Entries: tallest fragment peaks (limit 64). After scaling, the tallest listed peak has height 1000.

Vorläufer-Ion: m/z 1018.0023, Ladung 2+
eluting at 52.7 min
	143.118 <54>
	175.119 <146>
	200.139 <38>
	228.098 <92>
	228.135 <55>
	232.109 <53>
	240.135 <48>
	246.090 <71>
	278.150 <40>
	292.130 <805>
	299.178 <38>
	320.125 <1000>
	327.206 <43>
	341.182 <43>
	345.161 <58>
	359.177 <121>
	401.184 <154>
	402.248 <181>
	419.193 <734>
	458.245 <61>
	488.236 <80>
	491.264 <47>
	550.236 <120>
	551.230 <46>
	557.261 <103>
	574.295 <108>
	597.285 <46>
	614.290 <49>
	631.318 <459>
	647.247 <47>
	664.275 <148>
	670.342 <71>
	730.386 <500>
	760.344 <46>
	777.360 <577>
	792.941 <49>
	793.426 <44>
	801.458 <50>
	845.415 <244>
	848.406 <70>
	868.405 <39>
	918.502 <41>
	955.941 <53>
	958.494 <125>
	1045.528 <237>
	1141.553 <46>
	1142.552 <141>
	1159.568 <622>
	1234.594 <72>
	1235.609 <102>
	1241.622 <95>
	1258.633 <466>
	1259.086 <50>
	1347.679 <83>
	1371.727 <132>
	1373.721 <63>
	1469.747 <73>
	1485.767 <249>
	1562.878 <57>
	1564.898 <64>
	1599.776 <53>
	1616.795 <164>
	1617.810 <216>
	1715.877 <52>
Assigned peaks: y1 at 175.119, int(NL-CO) at 200.139, int(NL) at 228.135, int(MN) at 246.090, a2 at 292.130, b2 at 320.125, int(VMN) at 345.161, int(MNL) at 359.177, b3-H2O at 401.184, y3 at 402.248, b3 at 419.193, int(VMNL) at 458.245, b4 at 550.236, y5 at 574.295, y6-NH3 at 614.290, y6 at 631.318, b5-NH3 at 647.247, b5 at 664.275, y7 at 730.386, b6 at 777.360, y8 at 845.415, y9 at 958.494, y10 at 1045.528, y11-H2O at 1141.553, y11-NH3 at 1142.552, y11 at 1159.568, y12-NH3 at 1241.622, y12 at 1258.633, y13 at 1371.727, y14 at 1485.767, y15-NH3 at 1599.776, y15 at 1616.795, y15 13C at 1617.810, y16 at 1715.877
Candidate sequences:
#1 [+57.0215]-DFVMNLVNSLDVGGDNIR - 0.65
#2 D[+57.0215]FVMNLVNSLDVGGDNIR - 0.05
#3 anything else - 0.30
Measured neutral mass: 2033.990 Da

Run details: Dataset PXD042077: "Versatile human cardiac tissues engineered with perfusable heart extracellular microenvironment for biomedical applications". The sample material stems from Sus scrofa domesticus. Experimental condition: material: decellularized heart extracellular matrix hydrogel. enzyme=trypsin. Tandem mass spectra were obtained on Q Exactive HF by means of HCD fragmentation.